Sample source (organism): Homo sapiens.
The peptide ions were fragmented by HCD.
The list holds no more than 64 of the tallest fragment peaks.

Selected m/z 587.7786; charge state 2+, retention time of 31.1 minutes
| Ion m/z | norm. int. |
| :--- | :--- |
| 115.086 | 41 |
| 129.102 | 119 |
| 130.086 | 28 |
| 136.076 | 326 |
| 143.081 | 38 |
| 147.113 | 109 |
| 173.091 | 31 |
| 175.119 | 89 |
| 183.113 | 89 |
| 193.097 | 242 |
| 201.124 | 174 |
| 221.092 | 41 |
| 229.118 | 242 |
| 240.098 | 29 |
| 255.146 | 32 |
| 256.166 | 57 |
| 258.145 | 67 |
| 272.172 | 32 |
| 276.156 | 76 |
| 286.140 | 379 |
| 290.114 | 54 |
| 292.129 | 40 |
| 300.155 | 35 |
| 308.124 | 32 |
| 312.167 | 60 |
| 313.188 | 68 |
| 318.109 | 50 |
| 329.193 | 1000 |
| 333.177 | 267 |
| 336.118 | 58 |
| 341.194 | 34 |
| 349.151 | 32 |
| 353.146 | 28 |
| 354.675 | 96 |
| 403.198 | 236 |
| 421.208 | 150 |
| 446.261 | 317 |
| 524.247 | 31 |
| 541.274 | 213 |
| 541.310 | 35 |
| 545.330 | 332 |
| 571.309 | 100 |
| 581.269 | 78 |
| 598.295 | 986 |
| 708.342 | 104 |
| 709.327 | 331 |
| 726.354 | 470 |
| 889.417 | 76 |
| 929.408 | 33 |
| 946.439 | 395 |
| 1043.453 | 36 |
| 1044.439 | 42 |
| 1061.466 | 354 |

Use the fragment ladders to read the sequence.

Precursor m/z 587.7786 at 2+ works out to 1173.543 Da neutral mass.

y-ion ladder, read starting at the C-terminus, from H2O plus a proton (19.018):
y1 175.119: +156.101 = R
y2 272.172: +97.053 = P
y3 329.193: +57.021 = G
y5 541.274: +212.081 = a gap, perhaps D + P
y6 598.295: +57.021 = G
y7 726.354: +128.059 = Q
y8 889.417: +163.063 = Y
y9 946.439: +57.022 = G
y10 1061.466: +115.027 = D
From: last y ion; to: whole peptide (MH+); difference: 113.08 = L/I

b series, N-terminal end first, starting from the mass of a proton (1.007):
b2 229.118: +228.111 = a gap, perhaps D + L/I, or E + V, or M + P
b3 286.140: +57.022 = G

Result: LDGYQG<gap 212.081>GPR, incomplete where a mass is shown. Leu and Ile weigh the same, so both are written L.

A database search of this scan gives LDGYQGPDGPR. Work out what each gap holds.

The gap of 212.081 is PD, calculated 212.080.
Total: 1173.541 Da calculated, 1173.543 Da from the precursor.

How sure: high
Fragment annotation:
y1 175.119
y2 272.172
y3 329.193
y5 541.274
y6 598.295
y7 726.354
y8 889.417
y9 946.439
y10 1061.466
b2 229.118
b3 286.140
y2-NH3 255.146
y3-NH3 312.167
y5-NH3 524.247
y6-NH3 581.269
y7-H2O 708.342
y7-NH3 709.327
y7-H2O++ 354.675
y9-NH3 929.408
y10-H2O 1043.453
y10-NH3 1044.439
a2 201.124
a3 258.145
int GY-CO 193.097
int GY 221.092
int YQ 292.129
int DGY 336.118
int GYQ 349.151
imm Y 136.076